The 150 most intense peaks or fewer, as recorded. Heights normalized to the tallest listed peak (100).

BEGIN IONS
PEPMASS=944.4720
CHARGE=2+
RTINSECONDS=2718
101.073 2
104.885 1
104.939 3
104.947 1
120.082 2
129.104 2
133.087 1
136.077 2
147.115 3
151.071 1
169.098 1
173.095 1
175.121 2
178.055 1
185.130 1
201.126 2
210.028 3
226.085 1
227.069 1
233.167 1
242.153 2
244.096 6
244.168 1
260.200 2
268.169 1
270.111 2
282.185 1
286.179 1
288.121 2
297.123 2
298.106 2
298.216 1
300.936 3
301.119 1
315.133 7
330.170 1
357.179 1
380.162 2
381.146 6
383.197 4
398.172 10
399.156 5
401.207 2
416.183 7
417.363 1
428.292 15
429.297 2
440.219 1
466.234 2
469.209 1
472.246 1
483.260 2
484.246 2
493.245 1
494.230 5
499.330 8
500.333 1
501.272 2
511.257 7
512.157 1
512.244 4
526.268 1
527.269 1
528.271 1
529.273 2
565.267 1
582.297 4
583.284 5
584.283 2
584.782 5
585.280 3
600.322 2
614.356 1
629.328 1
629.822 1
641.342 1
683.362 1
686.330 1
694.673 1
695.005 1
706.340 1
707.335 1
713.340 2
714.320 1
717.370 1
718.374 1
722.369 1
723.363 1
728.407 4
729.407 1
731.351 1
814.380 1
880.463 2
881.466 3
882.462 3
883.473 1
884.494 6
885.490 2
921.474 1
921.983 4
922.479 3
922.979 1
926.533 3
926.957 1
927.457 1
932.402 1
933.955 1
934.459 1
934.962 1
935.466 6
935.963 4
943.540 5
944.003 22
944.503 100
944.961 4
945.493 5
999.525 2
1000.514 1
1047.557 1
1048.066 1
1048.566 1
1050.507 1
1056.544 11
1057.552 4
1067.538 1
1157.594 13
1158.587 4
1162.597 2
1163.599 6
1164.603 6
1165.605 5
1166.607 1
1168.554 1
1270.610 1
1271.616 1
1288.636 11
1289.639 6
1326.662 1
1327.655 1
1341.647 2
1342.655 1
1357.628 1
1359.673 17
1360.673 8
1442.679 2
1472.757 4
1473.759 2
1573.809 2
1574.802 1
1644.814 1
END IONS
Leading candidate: QDATIAMTGDGVNDAPALK - 99%
Modifications: none; Precursor error: +13.3 ppm; Matched intensity: 44%; Cleavages seen: 15 of 18; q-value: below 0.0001; Precursor neutral mass: 1886.929 Da
What each peak is: y1 = 147.12 | y2 = 260.20 | y4 = 428.29 | y5 = 499.33 | y6 = 614.36 | y7 = 728.41 | y9 = 884.49 | y10 = 999.53 | y11 = 1056.54 | y12 = 1157.59 | y13 = 1288.64 | y14 = 1359.67 | y15 = 1472.76 | y16 = 1573.81 | b2 = 244.10 | b3 = 315.13 | b4 = 416.18 | b5 = 529.27 | b7 = 731.35 | y1-H2O = 129.10 | b2-H2O = 226.09 | b2-NH3 = 227.07 | b3-H2O = 297.12 | b3-NH3 = 298.11 | b4-H2O = 398.17 | b4-NH3 = 399.16 | b5-H2O = 511.26 | b5-NH3 = 512.24 | b6-H2O = 582.30 | b6-NH3 = 583.28 | b7-H2O = 713.34 | b7-NH3 = 714.32 | b8-H2O = 814.38 | a1 = 101.07 | a5 = 501.27 | p-H2O²⁺ = 935.47 | internal AP = 169.10 | internal AT = 173.10 | internal IA = 185.13 | internal ATI-H2O = 268.17 | internal DAT-H2O = 270.11 | internal PAL = 282.19 | internal ATI = 286.18 | internal DAT = 288.12 | internal NDA = 301.12 | internal DATI = 401.21 | y4 13C = 429.30 | y5 13C = 500.33 | b6-NH3 13C = 584.28 | y7 13C = 729.41 | y9 13C = 885.49 | p-H2O²⁺ 13C = 935.96 | y11 13C = 1057.55 | y12 13C = 1158.59 | y13 13C = 1289.64 | y14 13C = 1360.67 | y15 13C = 1473.76 | y16 13C = 1574.80

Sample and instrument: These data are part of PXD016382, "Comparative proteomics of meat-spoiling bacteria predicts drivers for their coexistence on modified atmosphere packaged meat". Sample details: material: bacterial cells; medium: meat simulation medium; time: exponential growth phase. The protease here was trypsin. The peptide ions were fragmented by HCD; the mass spectrometer was Q Exactive HF-X.